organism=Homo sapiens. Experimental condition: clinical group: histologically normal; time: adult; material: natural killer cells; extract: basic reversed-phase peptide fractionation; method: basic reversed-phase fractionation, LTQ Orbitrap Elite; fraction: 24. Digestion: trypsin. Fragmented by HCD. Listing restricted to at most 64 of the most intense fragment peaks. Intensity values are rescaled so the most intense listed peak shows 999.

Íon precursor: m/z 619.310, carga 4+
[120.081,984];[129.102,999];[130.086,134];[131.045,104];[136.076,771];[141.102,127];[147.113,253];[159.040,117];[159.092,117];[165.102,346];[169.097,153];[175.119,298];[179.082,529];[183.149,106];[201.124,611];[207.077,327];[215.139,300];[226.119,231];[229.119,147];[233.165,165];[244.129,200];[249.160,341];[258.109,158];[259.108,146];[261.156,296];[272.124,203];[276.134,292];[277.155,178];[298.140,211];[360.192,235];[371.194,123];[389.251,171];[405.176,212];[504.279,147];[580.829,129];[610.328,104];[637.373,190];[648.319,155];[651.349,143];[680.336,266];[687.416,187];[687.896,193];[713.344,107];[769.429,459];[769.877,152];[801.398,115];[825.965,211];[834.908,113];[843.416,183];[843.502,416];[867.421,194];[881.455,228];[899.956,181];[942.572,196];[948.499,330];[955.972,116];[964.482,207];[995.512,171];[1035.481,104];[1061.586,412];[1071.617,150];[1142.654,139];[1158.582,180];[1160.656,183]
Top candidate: [+43.0058]-DIFQEIFDKHYKTDFDKNK
Posterior probability: 99%
Modifications: carbamylation on the N-terminus | Calculated monoisotopic mass: 2473.1914 Da | Share of listed intensity explained: 42% | Bonds covered: 15 of 18 | Protein match: Isocitrate dehydrogenase [NADP], mitochondrial (IDH2, P48735) | Neutral mass: 2473.211 Da
What each peak is:
[120.081,984] [imm(F)];[129.102,999] [y1-H2O];[130.086,134] [y1-NH3];[131.045,104] [a1];[136.076,771] [imm(Y)];[141.102,127] [unassigned];[147.113,253] [y1];[159.040,117] [b1];[159.092,117] [unassigned];[165.102,346] [unassigned];[169.097,153] [unassigned];[175.119,298] [unassigned];[179.082,529] [unassigned];[183.149,106] [unassigned];[201.124,611] [unassigned];[207.077,327] [unassigned];[215.139,300] [unassigned];[226.119,231] [unassigned];[229.119,147] [unassigned];[233.165,165] [unassigned];[244.129,200] [a2];[249.160,341] [unassigned];[258.109,158] [unassigned];[259.108,146] [unassigned];[261.156,296] [y2];[272.124,203] [b2];[276.134,292] [unassigned];[277.155,178] [unassigned];[298.140,211] [unassigned];[360.192,235] [unassigned];[371.194,123] [int QEI];[389.251,171] [y3];[405.176,212] [int FQE];[504.279,147] [y4];[580.829,129] [unassigned];[610.328,104] [unassigned];[637.373,190] [unassigned];[648.319,155] [y10(2+)];[651.349,143] [y5];[680.336,266] [unassigned];[687.416,187] [unassigned];[687.896,193] [unassigned];[713.344,107] [unassigned];[769.429,459] [unassigned];[769.877,152] [y12(2+)];[801.398,115] [unassigned];[825.965,211] [unassigned];[834.908,113] [y13-NH3(2+)];[843.416,183] [y13(2+)];[843.502,416] [unassigned];[867.421,194] [y7];[881.455,228] [unassigned];[899.956,181] [y14(2+)];[942.572,196] [unassigned];[948.499,330] [unassigned];[955.972,116] [y15-NH3(2+)];[964.482,207] [y15(2+)];[995.512,171] [y8];[1035.481,104] [unassigned];[1061.586,412] [unassigned];[1071.617,150] [unassigned];[1142.654,139] [unassigned];[1158.582,180] [y9];[1160.656,183] [unassigned]